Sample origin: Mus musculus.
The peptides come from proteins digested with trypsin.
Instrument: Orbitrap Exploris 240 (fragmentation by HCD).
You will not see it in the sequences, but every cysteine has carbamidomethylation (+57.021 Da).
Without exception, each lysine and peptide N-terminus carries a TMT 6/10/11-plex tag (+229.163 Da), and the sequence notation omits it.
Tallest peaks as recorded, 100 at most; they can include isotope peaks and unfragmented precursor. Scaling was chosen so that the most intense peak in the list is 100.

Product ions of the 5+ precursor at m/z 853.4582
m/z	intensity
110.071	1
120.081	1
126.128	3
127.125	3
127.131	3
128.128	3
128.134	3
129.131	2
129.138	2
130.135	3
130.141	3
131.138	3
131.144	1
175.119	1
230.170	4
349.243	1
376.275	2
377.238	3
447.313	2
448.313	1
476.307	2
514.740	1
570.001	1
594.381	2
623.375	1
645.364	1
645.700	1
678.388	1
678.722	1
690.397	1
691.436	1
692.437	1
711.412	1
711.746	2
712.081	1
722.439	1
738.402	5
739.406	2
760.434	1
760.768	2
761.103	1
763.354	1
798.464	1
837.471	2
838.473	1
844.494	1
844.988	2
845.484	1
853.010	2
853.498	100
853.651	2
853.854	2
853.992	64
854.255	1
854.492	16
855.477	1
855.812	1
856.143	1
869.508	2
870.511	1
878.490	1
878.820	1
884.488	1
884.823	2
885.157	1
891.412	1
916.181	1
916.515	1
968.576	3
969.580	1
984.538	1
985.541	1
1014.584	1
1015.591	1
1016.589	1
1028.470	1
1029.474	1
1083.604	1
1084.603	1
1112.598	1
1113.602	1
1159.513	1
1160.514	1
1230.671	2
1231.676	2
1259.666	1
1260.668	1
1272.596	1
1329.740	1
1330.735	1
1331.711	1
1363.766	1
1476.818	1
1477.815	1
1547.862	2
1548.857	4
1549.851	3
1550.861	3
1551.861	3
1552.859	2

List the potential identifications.
1. FVADSKDKEPEVVFIGDSLVQLMHQCEIWR (prob. 99%)

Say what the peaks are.
175.119 [y1], 763.354 [y5], 891.412 [y6], 1028.470 [y7], 514.740 [y7++], 1159.513 [y8], 1272.596 [y9], 377.238 [b1], 476.307 [b2], 570.001 [b9+++], 645.364 [b11+++], 678.388 [b12+++], 711.412 [b13+++], 760.434 [b14+++], 855.477 [b17+++], 884.488 [b18+++], 349.243 [a1], 110.071 [imm. H], 120.081 [imm. F], 230.170 [intact tag], 126.128 [reporter], 127.125 [reporter], 127.131 [reporter], 128.128 [reporter], 128.134 [reporter], 129.131 [reporter], 129.138 [reporter], 130.135 [reporter], 130.141 [reporter], 131.138 [reporter], 131.144 [reporter], 645.700 [b11+++ isotope], 678.722 [b12+++ isotope], 711.746 [b13+++ isotope], 712.081 [b13+++ 2nd isotope], 760.768 [b14+++ isotope], 761.103 [b14+++ 2nd isotope], 855.812 [b17+++ isotope], 856.143 [b17+++ 2nd isotope], 884.823 [b18+++ isotope], 885.157 [b18+++ 2nd isotope], 1029.474 [y7 isotope], 1160.514 [y8 isotope]

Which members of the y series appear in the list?
y1, y5, y6, y7, y8 and y9.

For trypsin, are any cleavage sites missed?
The number of missed sites is 2: after K6 and K8.

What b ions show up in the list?
b1, b2, b9, b11, b12, b13, b14, b17 and b18.

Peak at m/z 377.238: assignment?
That peak, m/z 377.238, is b1: the first residue (F), charge 1+.